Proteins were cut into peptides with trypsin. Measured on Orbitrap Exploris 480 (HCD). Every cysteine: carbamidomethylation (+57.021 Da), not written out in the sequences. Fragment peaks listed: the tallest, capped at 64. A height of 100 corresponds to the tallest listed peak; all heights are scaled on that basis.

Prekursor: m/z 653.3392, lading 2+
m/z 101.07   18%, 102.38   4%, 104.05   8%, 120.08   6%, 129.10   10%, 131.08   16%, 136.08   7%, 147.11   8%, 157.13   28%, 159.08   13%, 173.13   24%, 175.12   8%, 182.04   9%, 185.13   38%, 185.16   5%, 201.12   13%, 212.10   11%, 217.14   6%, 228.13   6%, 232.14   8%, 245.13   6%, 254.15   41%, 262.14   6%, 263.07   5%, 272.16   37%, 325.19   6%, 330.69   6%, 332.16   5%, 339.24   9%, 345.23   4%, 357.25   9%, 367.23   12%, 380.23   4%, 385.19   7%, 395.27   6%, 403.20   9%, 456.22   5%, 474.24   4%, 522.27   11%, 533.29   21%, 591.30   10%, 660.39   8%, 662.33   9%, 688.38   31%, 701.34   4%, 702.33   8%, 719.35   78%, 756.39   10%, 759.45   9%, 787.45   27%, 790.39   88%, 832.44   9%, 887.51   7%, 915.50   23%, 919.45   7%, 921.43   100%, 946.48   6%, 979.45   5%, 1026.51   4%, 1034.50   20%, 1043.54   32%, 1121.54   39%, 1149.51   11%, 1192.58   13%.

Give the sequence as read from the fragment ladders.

With m/z 653.3392 and charge 2+, the precursor has a neutral mass of 1304.664 Da.

Start at 19.018 (water plus a proton) and follow the y series from the C-terminus:
y1 175.12: +156.10 = R
y2 232.14: +57.02 = G
y3 345.23: +113.09 = L/I
y5 533.29: +188.06 = maybe G + M, or S + T; order not shown
y6 662.33: +129.04 = E
y7 719.35: +57.02 = G
y8 790.39: +71.04 = A
y9 921.43: +131.04 = M
y10 1034.50: +113.07 = L/I
y11 1121.54: +87.04 = S
y12 1192.58: +71.04 = A
From the end of the y ladder to the whole peptide (MH+): 113.09 = L/I

Stepping through the b ions from the N-terminus, beginning from a proton (1.007):
b2 185.13: +184.12 = maybe A + L/I; order not shown
b3 272.16: +87.03 = S

Result: LASLMAGE{188.06}LGR, incomplete where a mass is shown. Read L as L or I.

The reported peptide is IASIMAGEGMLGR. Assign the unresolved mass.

Gap 188.06 -> GM (188.062)
Calculated mass 1304.658 Da; observed 1304.664 Da.

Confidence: 99%
Marked peaks: 104.05 [immonium M], 131.08 [int. AS-CO], 157.13 [a2], 159.08 [int. AS], 173.13 [int. SI-CO], 175.12 [y1], 185.13 [b2], 201.12 [int. SI], 217.14 [int. IM-CO], 232.14 [y2], 245.13 [int. IM], 254.15 [b3-H2O], 272.16 [b3], 332.16 [int. SIM], 345.23 [y3], 367.23 [b4-H2O], 403.20 [int. ASIM], 533.29 [y5], 662.33 [y6], 701.34 [y7-H2O], 719.35 [y7], 790.39 [y8], 921.43 [y9], 1034.50 [y10], 1121.54 [y11], 1192.58 [y12]
Probable second peptide in the scan: IDRFGVVQPNIQSLEDK, 3+, precursor 653.35. Ions: 147.11 [y1], 262.14 [y2], 591.30 [y5], 688.38 [b6], 787.45 [b7], 832.44 [y7], 915.50 [b8], 946.48 [y8], 1043.54 [y9]